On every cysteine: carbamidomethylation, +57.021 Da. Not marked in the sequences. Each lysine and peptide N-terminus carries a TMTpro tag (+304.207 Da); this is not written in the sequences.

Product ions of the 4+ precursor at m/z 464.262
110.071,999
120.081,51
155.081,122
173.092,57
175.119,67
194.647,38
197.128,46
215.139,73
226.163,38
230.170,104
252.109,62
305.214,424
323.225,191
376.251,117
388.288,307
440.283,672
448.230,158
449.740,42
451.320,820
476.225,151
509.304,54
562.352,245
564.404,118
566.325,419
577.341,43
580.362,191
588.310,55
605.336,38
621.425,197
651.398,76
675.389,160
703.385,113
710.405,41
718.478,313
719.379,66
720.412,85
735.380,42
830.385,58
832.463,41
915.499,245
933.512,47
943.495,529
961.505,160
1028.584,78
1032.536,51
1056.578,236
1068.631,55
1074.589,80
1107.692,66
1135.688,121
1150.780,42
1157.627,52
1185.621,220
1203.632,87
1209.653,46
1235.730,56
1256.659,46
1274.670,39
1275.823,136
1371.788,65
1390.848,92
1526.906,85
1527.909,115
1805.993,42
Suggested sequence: ELNHYLEAEK
P(correct): 99%
Could also be: none found
Modified residues: only the fixed ones | Calculated mass: 1853.0180 Da | Matched intensity: 41% | Cleavages seen: 5 of 9 | Protein: Rab GTPase-binding effector protein 1 (Rabep1, O35550) | Position in protein: 219-228 | Protein's organism: Rattus norvegicus | Observed mass: 1853.019 Da
Fragment ions:
m/z 110.07: immonium H
m/z 226.16: y1^2+
m/z 305.21: intact tag
m/z 451.32: y1
m/z 562.35: y2-H2O
m/z 580.36: y2
m/z 651.40: y3
m/z 933.51: a5
m/z 943.50: b5-H2O
m/z 961.51: b5
m/z 1074.59: b6
m/z 1185.62: b7-H2O
m/z 1203.63: b7
m/z 1256.66: b8-H2O
m/z 1274.67: b8

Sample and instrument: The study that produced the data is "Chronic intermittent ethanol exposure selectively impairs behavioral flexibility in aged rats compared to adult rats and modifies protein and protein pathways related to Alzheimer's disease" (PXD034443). Species: Rattus norvegicus. Conditions of this sample: material: hippocampus; time: young adult (8 weeks old at start); tmt mix: ethanol gavage and water gavage rats; fraction: 23. Protease used: trypsin. Measurements were performed with Q Exactive HF as the instrument.